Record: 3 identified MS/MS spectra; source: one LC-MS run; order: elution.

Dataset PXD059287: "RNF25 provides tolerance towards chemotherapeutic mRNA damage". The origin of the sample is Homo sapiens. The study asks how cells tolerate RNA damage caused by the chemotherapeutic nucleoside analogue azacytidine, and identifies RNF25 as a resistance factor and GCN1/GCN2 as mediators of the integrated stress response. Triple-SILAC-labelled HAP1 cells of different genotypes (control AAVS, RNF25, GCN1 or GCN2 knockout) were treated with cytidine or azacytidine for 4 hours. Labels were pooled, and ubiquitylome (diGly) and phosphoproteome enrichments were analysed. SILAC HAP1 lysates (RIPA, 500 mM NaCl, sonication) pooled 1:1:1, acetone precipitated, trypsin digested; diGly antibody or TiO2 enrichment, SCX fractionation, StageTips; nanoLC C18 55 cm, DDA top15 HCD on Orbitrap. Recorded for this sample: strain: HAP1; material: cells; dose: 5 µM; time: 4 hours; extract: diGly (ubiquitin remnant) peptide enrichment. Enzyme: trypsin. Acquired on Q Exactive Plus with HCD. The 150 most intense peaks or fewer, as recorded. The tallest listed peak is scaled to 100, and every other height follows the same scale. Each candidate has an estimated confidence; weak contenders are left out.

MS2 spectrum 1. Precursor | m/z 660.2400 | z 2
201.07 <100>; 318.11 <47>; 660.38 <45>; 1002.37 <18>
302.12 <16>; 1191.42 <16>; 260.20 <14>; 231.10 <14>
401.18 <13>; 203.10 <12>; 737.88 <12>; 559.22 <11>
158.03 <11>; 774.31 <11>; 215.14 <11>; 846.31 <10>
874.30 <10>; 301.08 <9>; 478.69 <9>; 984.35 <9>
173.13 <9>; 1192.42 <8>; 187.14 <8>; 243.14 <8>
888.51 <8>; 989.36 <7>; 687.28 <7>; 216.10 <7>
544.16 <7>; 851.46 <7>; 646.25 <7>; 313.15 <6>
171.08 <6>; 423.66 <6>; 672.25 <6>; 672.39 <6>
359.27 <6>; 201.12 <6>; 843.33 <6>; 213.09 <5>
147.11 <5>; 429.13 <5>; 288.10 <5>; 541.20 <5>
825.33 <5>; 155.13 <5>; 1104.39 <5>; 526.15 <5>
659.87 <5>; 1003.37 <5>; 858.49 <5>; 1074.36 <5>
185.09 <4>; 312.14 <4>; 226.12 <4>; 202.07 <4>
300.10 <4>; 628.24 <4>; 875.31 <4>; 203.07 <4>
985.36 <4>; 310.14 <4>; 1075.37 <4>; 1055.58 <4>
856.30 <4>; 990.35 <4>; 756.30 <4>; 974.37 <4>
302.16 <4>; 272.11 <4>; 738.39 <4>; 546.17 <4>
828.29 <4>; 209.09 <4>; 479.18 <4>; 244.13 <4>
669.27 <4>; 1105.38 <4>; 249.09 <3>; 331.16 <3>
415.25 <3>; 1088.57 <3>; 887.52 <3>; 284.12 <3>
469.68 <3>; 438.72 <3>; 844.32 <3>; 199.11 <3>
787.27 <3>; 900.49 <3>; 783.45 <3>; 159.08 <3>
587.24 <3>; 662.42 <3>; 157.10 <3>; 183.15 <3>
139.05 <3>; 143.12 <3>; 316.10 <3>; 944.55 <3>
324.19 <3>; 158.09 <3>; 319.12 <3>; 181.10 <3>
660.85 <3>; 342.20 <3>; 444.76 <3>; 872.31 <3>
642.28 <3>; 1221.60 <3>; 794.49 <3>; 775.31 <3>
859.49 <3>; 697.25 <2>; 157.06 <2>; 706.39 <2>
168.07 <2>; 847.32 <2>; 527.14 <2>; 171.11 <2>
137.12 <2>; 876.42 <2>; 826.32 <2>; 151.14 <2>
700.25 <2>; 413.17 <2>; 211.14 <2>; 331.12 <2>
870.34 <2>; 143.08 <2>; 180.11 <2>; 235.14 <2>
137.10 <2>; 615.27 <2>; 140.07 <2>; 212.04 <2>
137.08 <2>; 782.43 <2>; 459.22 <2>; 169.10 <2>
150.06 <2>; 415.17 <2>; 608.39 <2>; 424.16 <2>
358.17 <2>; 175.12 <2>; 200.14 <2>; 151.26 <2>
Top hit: GASDKC[+125.0477]SC[+125.0477]C[+125.0477]A [90%]
Matched peaks: 216.10 b3, 300.10 y2-H2O, 318.11 y2, 331.12 b4, 459.22 b5, 546.17 y3, 669.27 b6-H2O, 687.28 b6, 756.30 b7-H2O, 774.31 b7, 974.37 a8, 984.35 b8-H2O, 985.36 b8-H2O M+1, 989.36 y6, 1002.37 b8, 1003.37 b8 M+1, 1104.39 y7, 1191.42 y8, 1192.42 y8 M+1

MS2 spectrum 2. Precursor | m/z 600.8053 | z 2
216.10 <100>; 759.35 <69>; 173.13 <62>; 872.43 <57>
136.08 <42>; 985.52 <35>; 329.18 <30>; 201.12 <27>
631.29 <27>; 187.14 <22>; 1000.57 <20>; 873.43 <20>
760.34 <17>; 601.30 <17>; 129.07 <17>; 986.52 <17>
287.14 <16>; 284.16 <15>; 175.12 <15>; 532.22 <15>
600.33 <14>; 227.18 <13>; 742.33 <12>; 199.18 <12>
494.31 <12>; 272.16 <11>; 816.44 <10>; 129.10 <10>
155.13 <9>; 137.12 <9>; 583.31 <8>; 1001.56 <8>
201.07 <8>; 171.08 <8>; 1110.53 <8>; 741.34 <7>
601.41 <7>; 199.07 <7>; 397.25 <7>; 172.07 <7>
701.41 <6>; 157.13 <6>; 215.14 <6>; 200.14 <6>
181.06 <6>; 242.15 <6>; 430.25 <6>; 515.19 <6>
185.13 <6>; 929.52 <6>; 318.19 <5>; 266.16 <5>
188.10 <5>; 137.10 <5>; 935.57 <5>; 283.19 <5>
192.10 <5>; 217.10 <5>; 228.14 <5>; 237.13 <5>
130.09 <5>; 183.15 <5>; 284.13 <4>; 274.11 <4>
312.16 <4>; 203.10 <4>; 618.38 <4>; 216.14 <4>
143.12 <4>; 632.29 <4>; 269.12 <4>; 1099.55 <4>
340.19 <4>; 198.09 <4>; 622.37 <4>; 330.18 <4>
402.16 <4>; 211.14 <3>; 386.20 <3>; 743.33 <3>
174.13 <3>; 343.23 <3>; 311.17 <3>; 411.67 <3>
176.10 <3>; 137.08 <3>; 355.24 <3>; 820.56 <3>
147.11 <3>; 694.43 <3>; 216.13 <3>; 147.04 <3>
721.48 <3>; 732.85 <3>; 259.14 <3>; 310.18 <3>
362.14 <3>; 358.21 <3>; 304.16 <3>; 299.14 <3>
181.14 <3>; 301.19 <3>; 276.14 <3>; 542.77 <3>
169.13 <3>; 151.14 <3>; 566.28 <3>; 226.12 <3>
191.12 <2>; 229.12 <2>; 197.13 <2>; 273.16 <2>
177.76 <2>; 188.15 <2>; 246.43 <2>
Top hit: TNLLQVC[+125.0477]ER [90%]
Matched peaks: 175.12 y1, 188.10 a2, 198.09 b2-H2O, 199.07 b2-NH3, 199.18 internal LL-CO, 200.14 internal NL-CO, 216.10 b2, 217.10 b2 M+1, 227.18 internal LL, 228.14 internal NL, 242.15 internal LQ, 287.14 y2-NH3, 301.19 a3, 304.16 y2, 311.17 b3-H2O, 312.16 b3-NH3, 329.18 b3, 355.24 internal LLQ, 515.19 y3-NH3, 532.22 y3, 631.29 y4, 632.29 y4 M+1, 741.34 y5-H2O, 759.35 y5, 760.34 y5 M+1, 872.43 y6, 873.43 y6 M+1, 985.52 y7, 986.52 y7 M+1, 1099.55 y8

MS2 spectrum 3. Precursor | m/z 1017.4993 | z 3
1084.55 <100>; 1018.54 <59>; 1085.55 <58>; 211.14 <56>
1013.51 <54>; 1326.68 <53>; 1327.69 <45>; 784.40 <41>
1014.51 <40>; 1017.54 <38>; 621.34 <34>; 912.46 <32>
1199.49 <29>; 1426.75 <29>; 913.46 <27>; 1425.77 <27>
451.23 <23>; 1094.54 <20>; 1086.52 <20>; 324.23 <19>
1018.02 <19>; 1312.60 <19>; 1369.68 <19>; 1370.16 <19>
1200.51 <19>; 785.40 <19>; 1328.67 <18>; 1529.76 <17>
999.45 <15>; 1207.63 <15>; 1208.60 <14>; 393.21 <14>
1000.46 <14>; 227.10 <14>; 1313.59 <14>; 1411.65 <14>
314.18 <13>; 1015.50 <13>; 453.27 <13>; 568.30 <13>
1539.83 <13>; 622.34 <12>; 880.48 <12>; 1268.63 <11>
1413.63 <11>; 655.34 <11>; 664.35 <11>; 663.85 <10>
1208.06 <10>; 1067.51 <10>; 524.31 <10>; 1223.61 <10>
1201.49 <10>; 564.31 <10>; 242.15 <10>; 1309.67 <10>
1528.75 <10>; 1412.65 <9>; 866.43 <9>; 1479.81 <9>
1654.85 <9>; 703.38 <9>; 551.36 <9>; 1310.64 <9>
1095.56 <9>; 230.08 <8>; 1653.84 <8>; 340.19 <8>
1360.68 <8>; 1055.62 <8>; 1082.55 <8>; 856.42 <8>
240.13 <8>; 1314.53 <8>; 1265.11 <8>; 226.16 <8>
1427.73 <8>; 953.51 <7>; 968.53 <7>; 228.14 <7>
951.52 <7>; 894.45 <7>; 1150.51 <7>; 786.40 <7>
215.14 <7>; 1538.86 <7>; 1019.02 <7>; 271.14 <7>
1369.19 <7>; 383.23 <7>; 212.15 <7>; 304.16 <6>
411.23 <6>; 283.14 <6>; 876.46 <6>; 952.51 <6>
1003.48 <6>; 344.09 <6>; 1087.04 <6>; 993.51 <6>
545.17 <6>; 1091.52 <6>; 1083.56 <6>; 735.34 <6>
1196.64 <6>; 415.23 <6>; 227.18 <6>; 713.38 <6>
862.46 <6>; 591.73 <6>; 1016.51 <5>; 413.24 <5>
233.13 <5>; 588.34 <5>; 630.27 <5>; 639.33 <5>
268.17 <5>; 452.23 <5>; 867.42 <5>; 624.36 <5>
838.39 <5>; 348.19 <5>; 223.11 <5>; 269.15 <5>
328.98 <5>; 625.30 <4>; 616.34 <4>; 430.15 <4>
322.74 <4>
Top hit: EALPLIEDSSNC[+125.0477]DIVK[+114.0429]ATQYGIFER [90%]
Matched peaks: 304.16 y2, 314.18 b3, 324.23 internal LPL, 383.23 a4, 393.21 b4-H2O, 411.23 b4, 415.23 internal K[+114.0429]AT, 451.23 y3, 453.27 internal PLIE, 524.31 b5, 545.17 internal SNC[+125.0477]D, 564.31 y4, 568.30 internal PLIED, 621.34 y5, 622.34 y5 M+1, 655.34 y10-NH3²⁺, 663.85 y10²⁺, 664.35 y10²⁺ M+1, 713.38 y11²⁺, 784.40 y6, 785.40 y6 M+1, 894.45 y7-H2O, 912.46 y7, 913.46 y7 M+1, 1013.51 y8, 1014.51 y8 M+1, 1067.51 y9-NH3, 1084.55 y9, 1085.55 y9 M+1, 1309.67 y10-NH3, 1326.68 y10, 1327.69 y10 M+1, 1425.77 y11, 1538.86 y12, 1653.84 y13, 1654.85 y13 M+1